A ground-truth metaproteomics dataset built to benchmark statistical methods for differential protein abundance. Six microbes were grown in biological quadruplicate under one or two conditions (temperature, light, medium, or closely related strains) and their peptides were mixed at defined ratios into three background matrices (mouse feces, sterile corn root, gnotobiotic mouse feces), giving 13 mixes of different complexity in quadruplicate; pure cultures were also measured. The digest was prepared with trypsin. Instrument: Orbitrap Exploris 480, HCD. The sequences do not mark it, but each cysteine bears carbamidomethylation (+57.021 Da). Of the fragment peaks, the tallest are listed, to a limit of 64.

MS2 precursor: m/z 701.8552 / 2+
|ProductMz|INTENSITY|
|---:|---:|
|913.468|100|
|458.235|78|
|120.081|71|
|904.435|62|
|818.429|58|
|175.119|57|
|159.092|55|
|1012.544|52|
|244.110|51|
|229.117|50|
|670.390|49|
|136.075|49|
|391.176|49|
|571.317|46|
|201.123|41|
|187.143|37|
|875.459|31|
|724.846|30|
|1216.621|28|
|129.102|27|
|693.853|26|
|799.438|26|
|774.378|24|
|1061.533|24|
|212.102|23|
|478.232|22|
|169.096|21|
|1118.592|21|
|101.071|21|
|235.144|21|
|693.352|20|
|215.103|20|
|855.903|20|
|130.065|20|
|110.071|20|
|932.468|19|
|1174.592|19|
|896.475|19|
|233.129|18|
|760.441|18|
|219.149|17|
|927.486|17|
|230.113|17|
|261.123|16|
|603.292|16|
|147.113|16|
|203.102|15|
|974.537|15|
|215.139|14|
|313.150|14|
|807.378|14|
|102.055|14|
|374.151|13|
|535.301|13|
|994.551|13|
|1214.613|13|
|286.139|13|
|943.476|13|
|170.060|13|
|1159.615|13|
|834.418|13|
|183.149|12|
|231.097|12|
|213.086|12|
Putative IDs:
1. WGFVNEVLPADR	0.99
Modifications: none
Elemental formula: C65H95N17O18
Intensity explained: 49%
Bond coverage: 9 of 11
Observed mass: 1401.696 Da
Peak annotations: imm(E) 102.055, imm(F) 120.081, imm(W) 159.092, PA internal 169.096, y1 175.119, EV-CO internal 201.123, EV internal 229.117, b2 244.110, b3 391.176, y4 458.235, y5 571.317, y6 670.390, parent-NH3²⁺ 693.352, parent-NH3²⁺+i 693.853, y7 799.438, y8 913.468, b8-H2O 927.486, y9-H2O 994.551, y9 1012.544, y10 1159.615, y11 1216.621